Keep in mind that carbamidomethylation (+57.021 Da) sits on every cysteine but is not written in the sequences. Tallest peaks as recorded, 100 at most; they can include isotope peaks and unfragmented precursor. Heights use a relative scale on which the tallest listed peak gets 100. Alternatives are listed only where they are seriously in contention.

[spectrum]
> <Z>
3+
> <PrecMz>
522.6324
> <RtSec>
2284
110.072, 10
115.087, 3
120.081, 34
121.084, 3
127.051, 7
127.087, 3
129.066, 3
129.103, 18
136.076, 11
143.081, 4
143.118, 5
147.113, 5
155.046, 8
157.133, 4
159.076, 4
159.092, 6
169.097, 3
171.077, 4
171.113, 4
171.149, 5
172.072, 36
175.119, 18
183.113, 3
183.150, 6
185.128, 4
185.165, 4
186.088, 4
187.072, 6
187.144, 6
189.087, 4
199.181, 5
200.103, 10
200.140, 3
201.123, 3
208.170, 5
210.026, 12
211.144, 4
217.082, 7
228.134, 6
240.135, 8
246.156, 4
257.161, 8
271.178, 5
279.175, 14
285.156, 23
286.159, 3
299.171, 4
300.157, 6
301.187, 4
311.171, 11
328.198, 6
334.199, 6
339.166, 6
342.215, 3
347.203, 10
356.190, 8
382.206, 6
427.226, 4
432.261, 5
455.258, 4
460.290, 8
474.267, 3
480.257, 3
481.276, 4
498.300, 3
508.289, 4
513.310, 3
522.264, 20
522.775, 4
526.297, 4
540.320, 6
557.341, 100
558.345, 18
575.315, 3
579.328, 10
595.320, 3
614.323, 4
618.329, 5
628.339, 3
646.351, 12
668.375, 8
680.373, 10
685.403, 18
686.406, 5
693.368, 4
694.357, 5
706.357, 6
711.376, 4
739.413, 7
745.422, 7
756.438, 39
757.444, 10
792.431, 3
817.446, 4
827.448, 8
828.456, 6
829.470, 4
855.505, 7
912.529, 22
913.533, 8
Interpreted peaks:
175.119	y1 +R
246.156	y2 +A
347.203	y3 +T
460.290	y4 +L
557.341	y5 +P
279.175	y5^2
685.403	y6 +Q
756.438	y7 +A
855.505	y8 +V
912.529	y9 +G
513.310	y10^2 +L
172.072	b2 +GN
285.156	b3 +L
356.190	b4 +A
427.226	b5 +A
711.376	b9
540.320	y5-NH3
668.375	y6-NH3
334.199	y6-H2O^2
739.413	y7-NH3
155.046	b2-NH3
339.166	b4-NH3
693.368	b9-H2O
694.357	b9-NH3
792.431	b10-H2O
257.161	a3
328.198	a4
115.087	int AA-CO
129.066	int AG
143.081	int AA
143.118	int GL-CO
157.133	int LA-CO
171.113	int GL
183.150	int PL-CO
185.128	int LA
186.088	int AGG
200.103	int AQ
200.140	int NL-CO
211.144	int PL
228.134	int NL
299.171	int NLA
286.159	b3 iso1
558.345	y5 iso1
686.406	y6 iso1
757.444	y7 iso1
913.533	y9 iso1
Top candidate: GNLAAGGLGVAQPLTAR
Confidence: near certain
Alternative assignments: none
PTMs: none; Bonds covered: 14 of 16; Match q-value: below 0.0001; Neutral mass: 1564.875 Da

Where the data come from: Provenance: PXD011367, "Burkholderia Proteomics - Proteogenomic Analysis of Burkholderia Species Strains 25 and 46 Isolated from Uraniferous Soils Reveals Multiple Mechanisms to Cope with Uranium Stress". The biological material was derived from Burkholderia sp. H5.7(2011). Experimental condition: strain: SRS-46; genome: SAMN08567954; material: cells; treatment: untreated (no uranium); dose: 0 µM uranium; time: 1 day; medium: 4 M medium with 0.04% yeast extract. Proteolytic enzyme: trypsin. Data acquired on Q Exactive.